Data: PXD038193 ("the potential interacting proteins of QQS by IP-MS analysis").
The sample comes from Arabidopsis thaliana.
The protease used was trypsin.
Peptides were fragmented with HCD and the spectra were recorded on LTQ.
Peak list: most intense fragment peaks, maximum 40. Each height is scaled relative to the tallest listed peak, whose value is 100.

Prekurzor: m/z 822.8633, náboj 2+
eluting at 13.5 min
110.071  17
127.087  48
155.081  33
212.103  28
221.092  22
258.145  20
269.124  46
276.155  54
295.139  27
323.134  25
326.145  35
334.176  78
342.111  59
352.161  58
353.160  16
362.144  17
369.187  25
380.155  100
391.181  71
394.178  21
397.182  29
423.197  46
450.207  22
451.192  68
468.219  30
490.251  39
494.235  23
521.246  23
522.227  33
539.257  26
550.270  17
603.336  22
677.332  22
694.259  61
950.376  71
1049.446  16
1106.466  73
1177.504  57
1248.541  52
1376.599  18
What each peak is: 110.071 imm H; 127.087 a2; 155.081 b2; 212.103 internal PN; 269.124 b3; 326.145 b4; 342.111 y2; 369.187 a5; 380.155 b5-NH3; 397.182 b5; 450.207 b6-H2O; 451.192 b6-NH3; 468.219 b6; 521.246 b7-H2O; 522.227 b7-NH3; 539.257 b7; 677.332 b9-H2O; 694.259 y5; 950.376 y8; 1049.446 y9; 1106.466 y10; 1177.504 y11; 1248.541 y12; 1376.599 y14
Match: GPNGAAAGVGAQHSQC(+57.02)Y (very strong)
Elemental formula: C67H101N23O24S
Calculated mass: 1643.7111 Da
Error: +0.6 ppm
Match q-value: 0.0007
Observed mass: 1643.712 Da
Stretches of unproven order: G1-P2, G10-Q12, H13-Q15, C16-Y17